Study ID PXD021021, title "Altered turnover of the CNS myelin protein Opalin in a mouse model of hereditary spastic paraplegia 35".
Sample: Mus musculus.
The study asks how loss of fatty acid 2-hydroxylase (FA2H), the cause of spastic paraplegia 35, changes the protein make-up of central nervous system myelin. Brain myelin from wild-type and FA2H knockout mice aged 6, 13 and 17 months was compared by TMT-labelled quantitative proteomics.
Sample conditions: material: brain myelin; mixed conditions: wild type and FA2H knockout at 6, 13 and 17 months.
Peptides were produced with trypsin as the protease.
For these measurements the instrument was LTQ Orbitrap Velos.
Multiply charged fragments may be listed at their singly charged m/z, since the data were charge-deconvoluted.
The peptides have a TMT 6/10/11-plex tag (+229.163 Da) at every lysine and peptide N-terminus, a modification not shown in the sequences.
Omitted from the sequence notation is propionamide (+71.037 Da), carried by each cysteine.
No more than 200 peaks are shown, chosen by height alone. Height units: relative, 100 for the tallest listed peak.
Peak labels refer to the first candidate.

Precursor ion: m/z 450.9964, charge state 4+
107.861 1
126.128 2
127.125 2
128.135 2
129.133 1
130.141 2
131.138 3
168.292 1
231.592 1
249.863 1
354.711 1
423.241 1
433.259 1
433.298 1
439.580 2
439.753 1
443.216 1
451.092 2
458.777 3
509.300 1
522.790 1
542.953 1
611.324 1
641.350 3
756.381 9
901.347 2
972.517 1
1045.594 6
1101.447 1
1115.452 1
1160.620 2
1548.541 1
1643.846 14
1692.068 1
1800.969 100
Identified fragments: 1800.969: parent, 756.381: y5, 1045.594: b5, 458.777: b4^2, 641.350: y4, 131.138: reporter, 1160.620: b6, 128.135: reporter, 130.141: reporter, 439.580: b7^3, 126.128: reporter, 127.125: reporter, 443.216: y6^2, 542.953: b9^3, 129.133: reporter
Peptide matches:
#1 EKAEEDRYFR | 0.99
Formula: C74[13C]8H127N19[15N]2O24 | Calculated monoisotopic mass: 1799.9572 Da | Matched intensity: 81% | From protein: ATPase inhibitor, mitochondrial (Atp5if1, O35143) | Taxon: Mus musculus | Residues the ladder does not order: E1-E4, Y8-F9